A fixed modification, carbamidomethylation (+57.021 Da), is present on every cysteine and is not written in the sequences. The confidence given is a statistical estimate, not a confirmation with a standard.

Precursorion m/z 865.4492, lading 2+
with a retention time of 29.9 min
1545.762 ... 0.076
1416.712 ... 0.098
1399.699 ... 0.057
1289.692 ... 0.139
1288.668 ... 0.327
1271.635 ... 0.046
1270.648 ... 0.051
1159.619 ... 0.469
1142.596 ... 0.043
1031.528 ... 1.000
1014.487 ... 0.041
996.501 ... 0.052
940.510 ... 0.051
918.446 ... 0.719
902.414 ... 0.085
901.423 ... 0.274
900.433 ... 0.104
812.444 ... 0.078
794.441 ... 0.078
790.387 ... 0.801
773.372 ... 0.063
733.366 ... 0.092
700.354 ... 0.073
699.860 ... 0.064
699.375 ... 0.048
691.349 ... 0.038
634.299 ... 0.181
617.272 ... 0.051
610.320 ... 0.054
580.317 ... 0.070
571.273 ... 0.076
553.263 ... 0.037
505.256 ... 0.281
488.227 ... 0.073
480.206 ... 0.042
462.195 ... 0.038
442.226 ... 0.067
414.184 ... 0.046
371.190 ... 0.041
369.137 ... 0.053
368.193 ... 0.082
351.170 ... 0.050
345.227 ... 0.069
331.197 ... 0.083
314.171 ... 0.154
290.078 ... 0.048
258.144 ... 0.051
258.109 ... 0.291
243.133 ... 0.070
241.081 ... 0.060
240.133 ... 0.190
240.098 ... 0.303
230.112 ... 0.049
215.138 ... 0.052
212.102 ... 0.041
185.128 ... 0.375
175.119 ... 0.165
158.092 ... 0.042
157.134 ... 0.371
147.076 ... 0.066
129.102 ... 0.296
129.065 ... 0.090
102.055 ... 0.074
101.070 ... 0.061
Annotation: 1031.528 y9, 790.387 y7, 918.446 y8, 1159.619 y10, 185.128 b2, 157.134 a2, 1288.668 y11, 240.098 int EQ-H2O, 258.109 int EQ, 505.256 y4, 901.423 y8-NH3, 240.133 int EK-H2O, 634.299 y5, 175.119 y1, 314.171 b3, 900.433 y8-H2O, 733.366 y6, 794.441 b7-H2O, 812.444 b7, 571.273 b5, 1545.762 y13, 102.055 imm E, 700.354 y12-NH3++, 488.227 y4-NH3, 243.133 int LE, 580.317 y10++, 345.227 y3, 442.226 b4, 699.860 y12-H2O++, 101.070 imm Q, 1399.699 y12-NH3, 215.138 int LE-CO, 617.272 y5-NH3, 258.144 int EK, 940.510 b8, 1270.648 y11-H2O, 230.112 int EQ-CO, 290.078 int EC, 1271.635 y11-NH3, 1142.596 y10-NH3, 158.092 y1-NH3, 371.190 int LEQ, 553.263 b5-H2O
Top hit: ALEQEKLQGVECGLR - 99%
Molecular formula: C72H124N22O25S
Calculated monoisotopic mass: 1728.8829 Da
Precursor error: +0.6 ppm
Explained intensity: 83%
Precursor neutral mass: 1728.884 Da
Order taken from the database: A1-L2, G13-L14

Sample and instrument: The sample: run type: standard. Fragmentation was done with HCD. The sample consists of synthetic peptides.